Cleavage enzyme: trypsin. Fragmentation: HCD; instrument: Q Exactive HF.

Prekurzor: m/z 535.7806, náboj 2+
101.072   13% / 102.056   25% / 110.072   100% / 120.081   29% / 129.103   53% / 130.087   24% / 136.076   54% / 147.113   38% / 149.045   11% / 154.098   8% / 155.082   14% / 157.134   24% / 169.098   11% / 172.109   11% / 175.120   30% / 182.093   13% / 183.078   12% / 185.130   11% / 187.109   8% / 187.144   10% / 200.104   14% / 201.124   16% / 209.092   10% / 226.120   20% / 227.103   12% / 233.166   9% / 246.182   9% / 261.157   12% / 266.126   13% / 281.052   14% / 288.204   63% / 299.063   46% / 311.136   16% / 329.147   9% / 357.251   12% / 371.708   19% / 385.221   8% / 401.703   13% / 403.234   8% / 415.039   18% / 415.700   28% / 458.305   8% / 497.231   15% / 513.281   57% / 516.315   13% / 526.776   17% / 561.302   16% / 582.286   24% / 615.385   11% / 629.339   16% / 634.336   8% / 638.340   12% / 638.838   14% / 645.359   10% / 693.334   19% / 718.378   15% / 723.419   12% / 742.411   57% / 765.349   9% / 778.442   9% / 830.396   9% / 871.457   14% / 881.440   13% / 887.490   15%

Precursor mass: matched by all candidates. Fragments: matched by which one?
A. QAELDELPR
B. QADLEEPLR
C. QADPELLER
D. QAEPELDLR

Choice D, QAEPELDLR.

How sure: almost certain, 99%
Identified fragments: 101.072 (a1), 102.056 (E immonium), 172.109 (a2), 175.120 (y1), 182.093 (b2-H2O), 183.078 (b2-NH3), 200.104 (b2), 288.204 (y2), 311.136 (b3-H2O), 329.147 (b3), 371.708 (y6^2+), 385.221 (y3-H2O), 403.234 (y3), 516.315 (y4), 526.776 (precursor-H2O^2+), 645.359 (y5), 742.411 (y6), 765.349 (b7-H2O), 871.457 (y7)